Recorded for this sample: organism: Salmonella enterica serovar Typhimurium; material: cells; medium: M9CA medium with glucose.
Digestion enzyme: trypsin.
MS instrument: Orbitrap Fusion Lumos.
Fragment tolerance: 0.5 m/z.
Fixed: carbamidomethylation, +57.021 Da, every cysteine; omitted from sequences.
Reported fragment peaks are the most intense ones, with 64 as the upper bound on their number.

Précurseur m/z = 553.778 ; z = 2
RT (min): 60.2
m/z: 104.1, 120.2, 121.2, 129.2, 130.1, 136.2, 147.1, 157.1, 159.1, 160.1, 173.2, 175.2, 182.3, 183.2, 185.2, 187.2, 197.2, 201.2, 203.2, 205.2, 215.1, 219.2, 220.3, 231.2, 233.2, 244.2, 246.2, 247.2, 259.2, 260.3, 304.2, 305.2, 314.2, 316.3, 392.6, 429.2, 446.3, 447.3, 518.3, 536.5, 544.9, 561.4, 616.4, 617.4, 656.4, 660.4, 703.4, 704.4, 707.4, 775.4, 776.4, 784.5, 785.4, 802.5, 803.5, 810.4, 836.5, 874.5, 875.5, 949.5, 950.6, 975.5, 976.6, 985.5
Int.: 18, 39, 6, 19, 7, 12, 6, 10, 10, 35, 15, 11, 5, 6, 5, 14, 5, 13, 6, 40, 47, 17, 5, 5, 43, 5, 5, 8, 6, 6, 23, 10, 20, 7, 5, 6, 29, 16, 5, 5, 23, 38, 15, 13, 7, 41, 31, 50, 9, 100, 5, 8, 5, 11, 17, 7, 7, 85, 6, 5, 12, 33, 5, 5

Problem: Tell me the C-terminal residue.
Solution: R, arginine.

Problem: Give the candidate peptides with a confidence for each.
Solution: MTVDVDSLAR 0.99

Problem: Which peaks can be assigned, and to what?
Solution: 157.1 [y(1)-H2O]; 175.2 [y(1)]; 205.2 [a(2)]; 215.1 [b(2)-H2O]; 233.2 [b(2)]; 246.2 [y(2)]; 304.2 [a(3)]; 314.2 [b(3)-H2O]; 446.3 [y(4)]; 518.3 [a(5)]; 544.9 [precursor-H2O++]; 561.4 [y(5)]; 660.4 [y(6)]; 775.4 [y(7)]; 776.4 [y(7) M+1]; 874.5 [y(8)]; 875.5 [y(8) M+1]; 975.5 [y(9)]; 976.6 [y(9) M+1]

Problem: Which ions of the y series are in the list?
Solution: y1, y2, y4, y5, y6, y7, y8 and y9.

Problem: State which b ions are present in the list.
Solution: b2.

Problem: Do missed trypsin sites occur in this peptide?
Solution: Missed cleavages: none.

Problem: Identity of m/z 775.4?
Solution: m/z 775.4: y(7), the last 7 residues (DVDSLAR), charge 1+.